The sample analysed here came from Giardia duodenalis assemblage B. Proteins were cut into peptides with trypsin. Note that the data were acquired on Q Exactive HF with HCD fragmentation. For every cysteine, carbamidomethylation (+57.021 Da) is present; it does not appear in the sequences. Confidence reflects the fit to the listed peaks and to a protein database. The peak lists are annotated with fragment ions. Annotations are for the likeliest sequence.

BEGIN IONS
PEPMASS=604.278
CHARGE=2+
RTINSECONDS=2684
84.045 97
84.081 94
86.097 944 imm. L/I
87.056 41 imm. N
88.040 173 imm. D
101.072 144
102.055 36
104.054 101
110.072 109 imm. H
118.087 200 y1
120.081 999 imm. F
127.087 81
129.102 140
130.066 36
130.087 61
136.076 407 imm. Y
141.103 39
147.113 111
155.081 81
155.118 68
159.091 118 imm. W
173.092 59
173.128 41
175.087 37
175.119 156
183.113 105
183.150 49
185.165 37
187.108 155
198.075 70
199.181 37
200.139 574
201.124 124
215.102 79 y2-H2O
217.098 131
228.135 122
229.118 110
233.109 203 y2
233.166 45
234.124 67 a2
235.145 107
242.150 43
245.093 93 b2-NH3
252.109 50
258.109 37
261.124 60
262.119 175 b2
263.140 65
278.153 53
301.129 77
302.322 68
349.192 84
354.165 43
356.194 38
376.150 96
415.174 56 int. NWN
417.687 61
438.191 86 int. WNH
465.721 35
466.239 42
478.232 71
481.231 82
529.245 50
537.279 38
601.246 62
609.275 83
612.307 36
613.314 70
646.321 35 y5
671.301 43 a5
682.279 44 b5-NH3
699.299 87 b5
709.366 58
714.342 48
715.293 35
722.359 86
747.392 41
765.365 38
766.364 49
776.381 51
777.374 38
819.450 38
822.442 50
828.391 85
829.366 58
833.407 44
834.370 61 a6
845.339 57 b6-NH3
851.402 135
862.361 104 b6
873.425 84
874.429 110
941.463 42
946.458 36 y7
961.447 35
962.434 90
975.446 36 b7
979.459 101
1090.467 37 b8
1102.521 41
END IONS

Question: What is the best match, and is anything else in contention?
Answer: FNWNHYIDV
ID confidence: confident, 99%
Further peaks fit a co-eluting peptide: ASAAHVTAIIPYFGYAR [z=3] - 175.119 y1 | 466.239 y4 | 537.279 b6 | 709.366 b8 | 822.442 b9 | 873.425 y7